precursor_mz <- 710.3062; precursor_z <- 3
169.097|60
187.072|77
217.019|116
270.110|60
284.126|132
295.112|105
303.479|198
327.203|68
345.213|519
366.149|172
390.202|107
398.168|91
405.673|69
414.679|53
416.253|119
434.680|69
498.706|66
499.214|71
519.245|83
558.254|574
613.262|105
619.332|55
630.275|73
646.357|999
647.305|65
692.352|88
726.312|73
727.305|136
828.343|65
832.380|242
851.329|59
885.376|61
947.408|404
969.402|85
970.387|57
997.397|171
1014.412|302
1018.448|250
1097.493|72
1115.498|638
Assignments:
| m/z | ion |
|---|---|
| 169.097 | int PA |
| 187.072 | int GE |
| 270.110 | b3 |
| 284.126 | int GEP |
| 390.202 | y4 |
| 398.168 | b4 |
| 499.214 | b5 |
| 519.245 | y5 |
| 558.254 | y11 2+ |
| 613.262 | b6 |
| 630.275 | y6-NH3 |
| 647.305 | y6 |
| 727.305 | b7 |
| 828.343 | b8 |
| 832.380 | y8 |
| 885.376 | b9 |
| 947.408 | y9 |
| 997.397 | b10-NH3 |
| 1014.412 | b10 |
| 1018.448 | y10 |
| 1097.493 | y11-H2O |
| 1115.498 | y11 |
ID: PGDQTNNTGEPADGQQEGADK
P(correct): 0.99
Share of listed intensity explained: 56%
Cleavages seen: 14 of 20
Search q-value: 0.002
Observed mass: 2127.897 Da
Residues whose order the peaks leave open: P1-D3, G14-Q15, G18-K21

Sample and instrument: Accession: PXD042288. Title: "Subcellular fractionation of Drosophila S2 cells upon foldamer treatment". The sample was taken from Drosophila melanogaster. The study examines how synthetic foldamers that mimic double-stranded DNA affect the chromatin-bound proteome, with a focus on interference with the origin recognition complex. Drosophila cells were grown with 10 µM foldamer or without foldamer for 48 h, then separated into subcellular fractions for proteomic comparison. Sample conditions: material: cultured cells; medium: Schneider's Drosophila medium; time: 48 h. Cleavage enzyme: trypsin. MS2 spectra: HCD, acquired on Q Exactive HF.